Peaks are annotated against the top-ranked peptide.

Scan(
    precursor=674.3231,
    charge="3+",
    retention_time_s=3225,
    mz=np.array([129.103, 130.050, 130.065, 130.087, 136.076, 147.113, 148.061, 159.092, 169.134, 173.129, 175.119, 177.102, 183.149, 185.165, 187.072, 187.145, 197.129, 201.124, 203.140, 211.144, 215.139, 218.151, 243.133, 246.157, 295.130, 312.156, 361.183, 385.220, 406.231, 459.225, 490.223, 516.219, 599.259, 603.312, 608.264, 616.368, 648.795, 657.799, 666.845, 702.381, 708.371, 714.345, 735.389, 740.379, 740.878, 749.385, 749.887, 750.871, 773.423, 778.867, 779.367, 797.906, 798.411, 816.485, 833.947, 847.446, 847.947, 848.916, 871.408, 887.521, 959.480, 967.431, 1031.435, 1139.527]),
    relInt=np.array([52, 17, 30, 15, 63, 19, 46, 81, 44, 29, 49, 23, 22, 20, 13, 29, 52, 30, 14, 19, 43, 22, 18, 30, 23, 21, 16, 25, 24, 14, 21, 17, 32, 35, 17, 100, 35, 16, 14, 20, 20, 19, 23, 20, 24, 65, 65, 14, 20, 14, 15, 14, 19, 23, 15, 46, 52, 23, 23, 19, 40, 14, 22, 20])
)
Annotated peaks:
y1: 148.061
y2: 295.130
b7: 871.408
b8: 1031.435
b8²⁺: 516.219
b10²⁺: 608.264
b11²⁺: 657.799
b12²⁺: 714.345
b13²⁺: 778.867
y1-H2O: 130.050
b10-H2O²⁺: 599.259
b11-H2O²⁺: 648.795
b13²⁺+i: 779.367
Putative IDs:
- RHEFTAEC(+57.02)PSVLELGFE 0.99
Explained intensity: 16%
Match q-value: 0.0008
Protein: Beta-crystallin A4 (CRYBA4, P53673)
Species: Homo sapiens

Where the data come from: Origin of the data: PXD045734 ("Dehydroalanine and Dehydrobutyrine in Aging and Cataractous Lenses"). Sample origin: Homo sapiens. Sample details: material: lens fiber cells; extract: urea-insoluble fraction; lens region: inner nucleus. Digested with trypsin. Instrument: Q Exactive (fragmentation by HCD).